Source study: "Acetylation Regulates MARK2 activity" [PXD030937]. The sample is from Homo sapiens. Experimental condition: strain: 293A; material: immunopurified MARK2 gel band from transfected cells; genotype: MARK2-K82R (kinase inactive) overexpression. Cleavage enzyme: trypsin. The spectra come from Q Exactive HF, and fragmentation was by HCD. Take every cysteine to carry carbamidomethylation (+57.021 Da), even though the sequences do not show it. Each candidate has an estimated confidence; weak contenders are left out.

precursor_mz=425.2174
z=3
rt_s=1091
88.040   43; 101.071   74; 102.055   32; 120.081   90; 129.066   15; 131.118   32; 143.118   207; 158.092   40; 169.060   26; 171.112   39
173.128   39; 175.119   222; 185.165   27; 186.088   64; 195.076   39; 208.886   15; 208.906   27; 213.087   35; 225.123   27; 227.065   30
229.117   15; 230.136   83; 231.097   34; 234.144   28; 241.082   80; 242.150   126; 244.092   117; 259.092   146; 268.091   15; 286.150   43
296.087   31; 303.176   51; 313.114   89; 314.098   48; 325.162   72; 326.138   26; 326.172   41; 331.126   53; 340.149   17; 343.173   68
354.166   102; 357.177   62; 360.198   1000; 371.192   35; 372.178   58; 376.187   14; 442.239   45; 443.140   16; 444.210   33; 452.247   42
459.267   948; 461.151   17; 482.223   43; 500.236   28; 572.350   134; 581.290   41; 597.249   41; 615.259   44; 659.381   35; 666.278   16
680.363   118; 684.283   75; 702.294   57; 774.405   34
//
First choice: EEIQDSLVGQR (high, 99%)
Modified residues: none; Monoisotopic mass: 1272.6310 Da; Precursor error: -0.5 ppm; Explained intensity: 77%; Backbone bonds with an ion: 9 of 10; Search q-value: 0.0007; Organism: Homo sapiens
Peaks accounted for: 88.040: Imm-D; 101.071: Imm-Q; 102.055: a(1); 158.092: y(1)-NH3; 175.119: y(1); 186.088: internal-GQ; 230.136: y(4)++; 231.097: a(2); 241.082: b(2)-H2O; 242.150: internal-IQ; 244.092: internal-QD; 259.092: b(2); 286.150: y(2)-NH3; 303.176: y(2); 313.114: internal-QDS-H2O; 331.126: internal-QDS; 343.173: y(3)-NH3; 354.166: b(3)-H2O; 357.177: internal-IQD; 360.198: y(3); 371.192: internal-EIQ; 372.178: b(3); 442.239: y(4)-NH3; 444.210: internal-IQDS; 459.267: y(4); 482.223: b(4)-H2O; 500.236: b(4); 572.350: y(5); 597.249: b(5)-H2O; 615.259: b(5); 659.381: y(6); 684.283: b(6)-H2O; 702.294: b(6); 774.405: y(7)